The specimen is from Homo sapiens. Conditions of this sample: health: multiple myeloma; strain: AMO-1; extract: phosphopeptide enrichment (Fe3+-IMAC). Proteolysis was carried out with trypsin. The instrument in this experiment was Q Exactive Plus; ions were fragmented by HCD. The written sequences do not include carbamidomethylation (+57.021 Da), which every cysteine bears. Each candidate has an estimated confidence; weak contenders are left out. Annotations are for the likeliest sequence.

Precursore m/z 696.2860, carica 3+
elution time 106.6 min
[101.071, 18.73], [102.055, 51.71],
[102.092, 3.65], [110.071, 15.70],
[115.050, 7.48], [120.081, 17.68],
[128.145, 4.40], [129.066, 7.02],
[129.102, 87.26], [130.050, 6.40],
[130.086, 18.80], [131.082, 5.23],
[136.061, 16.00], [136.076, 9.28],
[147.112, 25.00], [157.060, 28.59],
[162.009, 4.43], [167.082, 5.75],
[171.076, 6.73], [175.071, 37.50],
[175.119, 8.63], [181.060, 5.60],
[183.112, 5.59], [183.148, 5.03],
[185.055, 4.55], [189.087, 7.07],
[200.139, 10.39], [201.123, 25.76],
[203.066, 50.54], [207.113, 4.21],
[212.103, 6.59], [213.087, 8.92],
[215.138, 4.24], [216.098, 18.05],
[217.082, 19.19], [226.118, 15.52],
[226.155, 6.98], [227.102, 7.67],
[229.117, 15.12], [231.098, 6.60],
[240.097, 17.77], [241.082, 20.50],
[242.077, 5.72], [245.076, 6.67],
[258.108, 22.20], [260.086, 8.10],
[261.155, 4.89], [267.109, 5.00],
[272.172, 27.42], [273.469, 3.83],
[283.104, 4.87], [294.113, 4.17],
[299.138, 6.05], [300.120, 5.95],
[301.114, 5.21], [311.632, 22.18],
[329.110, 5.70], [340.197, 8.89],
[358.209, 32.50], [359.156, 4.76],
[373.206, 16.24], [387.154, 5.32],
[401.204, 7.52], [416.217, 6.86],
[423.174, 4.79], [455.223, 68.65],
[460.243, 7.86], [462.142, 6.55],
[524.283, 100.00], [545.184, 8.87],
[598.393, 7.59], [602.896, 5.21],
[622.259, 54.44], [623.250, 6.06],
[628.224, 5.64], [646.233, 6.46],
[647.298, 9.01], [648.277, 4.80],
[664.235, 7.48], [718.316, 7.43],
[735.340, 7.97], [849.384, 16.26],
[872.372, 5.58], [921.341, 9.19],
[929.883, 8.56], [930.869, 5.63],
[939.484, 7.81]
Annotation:
101.071 → Q immonium
102.055 → E immonium
129.102 → y1-H2O
130.086 → y1-NH3
131.082 → y2^2
147.112 → y1
175.071 → a2
185.055 → b2-H2O
203.066 → b2
242.077 → b3-H2O
260.086 → b3
261.155 → y2
311.632 → y5^2
329.110 → b4-H2O
340.197 → y3-H2O
358.209 → y3
359.156 → internal TEQ
462.142 → b5
524.283 → y5-H3PO4
545.184 → b6-H2O
622.259 → y5
646.233 → b7-H2O
664.235 → b7
718.316 → y6-NH3
735.340 → y6
849.384 → y7
921.341 → b9
939.484 → y9-H3PO4
Possible sequences:
- SDGSDTTEQESTNLPS[Phospho]PNK | 99%
PTMs: phosphorylation on S16; Monoisotopic mass: 2085.8376 Da; Precursor mass error: -0.7 ppm; From protein: Very large A-kinase anchor protein (CRYBG3, Q68DQ2); Taxon: Homo sapiens; Precursor neutral mass: 2085.836 Da; Residues whose order the peaks leave open: S1-D2, S4-D5, E8-Q9, E10-T12, P15-S16